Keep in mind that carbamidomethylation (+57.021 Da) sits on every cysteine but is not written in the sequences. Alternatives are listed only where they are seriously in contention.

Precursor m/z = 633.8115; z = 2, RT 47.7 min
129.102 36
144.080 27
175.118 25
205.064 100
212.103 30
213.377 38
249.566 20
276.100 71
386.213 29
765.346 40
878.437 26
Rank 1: M[+15.9949]GAIISYEPNR - 0.99
PTMs: oxidation on M1
Theoretical neutral mass: 1265.6074 Da
Error: +0.8 ppm
Share of listed intensity explained: 73%
Backbone bonds with an ion: 6 of 10
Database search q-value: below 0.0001
Measured neutral mass: 1265.608 Da
Order not shown by the fragments: M1-G2, S6-E8, P9-N10
Fragment ions:
b2	205.064
b3	276.100
y6	765.346
b3-CH4SO	212.103
y3	386.213
y7	878.437
y1	175.118

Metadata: The sample was sourced from Microbacterium sp. LEw-1055. Sample conditions: strain: Viu22. The peptides come from proteins digested with trypsin. The peptides were measured on Q Exactive HF.